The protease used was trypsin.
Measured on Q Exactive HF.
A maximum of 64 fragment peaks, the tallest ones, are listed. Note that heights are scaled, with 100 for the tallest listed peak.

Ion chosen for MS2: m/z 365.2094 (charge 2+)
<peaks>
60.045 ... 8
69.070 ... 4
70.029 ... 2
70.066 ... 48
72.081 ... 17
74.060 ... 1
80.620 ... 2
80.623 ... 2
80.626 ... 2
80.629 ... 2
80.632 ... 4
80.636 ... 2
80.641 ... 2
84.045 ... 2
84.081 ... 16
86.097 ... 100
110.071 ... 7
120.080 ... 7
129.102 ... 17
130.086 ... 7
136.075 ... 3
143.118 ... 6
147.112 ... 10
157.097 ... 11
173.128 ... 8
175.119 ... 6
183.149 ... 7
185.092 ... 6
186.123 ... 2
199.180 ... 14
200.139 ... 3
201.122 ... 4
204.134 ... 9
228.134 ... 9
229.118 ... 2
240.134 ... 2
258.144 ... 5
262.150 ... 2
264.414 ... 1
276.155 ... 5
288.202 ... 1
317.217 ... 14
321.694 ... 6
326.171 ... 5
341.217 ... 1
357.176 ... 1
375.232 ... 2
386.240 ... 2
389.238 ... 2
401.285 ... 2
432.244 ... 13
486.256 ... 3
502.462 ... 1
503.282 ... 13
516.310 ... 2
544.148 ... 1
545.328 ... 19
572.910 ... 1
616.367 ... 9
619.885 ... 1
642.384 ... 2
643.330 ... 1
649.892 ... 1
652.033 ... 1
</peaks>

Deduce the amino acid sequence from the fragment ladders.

The precursor appears at m/z 365.2094 with charge 2+; its neutral mass is 728.404 Da.

The y ions, taken from the C-terminus, build up from water plus a proton (19.018):
y1 147.112: +128.094 = K
y2 204.134: +57.022 = G
y3 317.217: +113.083 = L/I
y4 432.244: +115.027 = D
y5 545.328: +113.084 = L/I
y6 642.384: +97.056 = P
The whole peptide (MH+) lies 87.03 above the last y ion, matching S

The peptide comes out as SPIDIGK, calculated mass 728.407 Da. The masses do not tell L from I, so that choice is not read from the ladders.

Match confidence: 99%
Ions assigned: 60.045 a1+; 70.066 immonium P; 84.081 immonium K-NH3; 86.097 immonium L/I; 129.102 y1-H2O+; 130.086 y1-NH3+; 147.112 y1+; 157.097 a2+; 185.092 b2+; 186.123 y2-H2O+; 201.122 internal ID-CO; 204.134 y2+; 229.118 internal ID; 317.217 y3+; 321.694 y6++; 326.171 internal PID; 432.244 y4+; 545.328 y5+; 642.384 y6+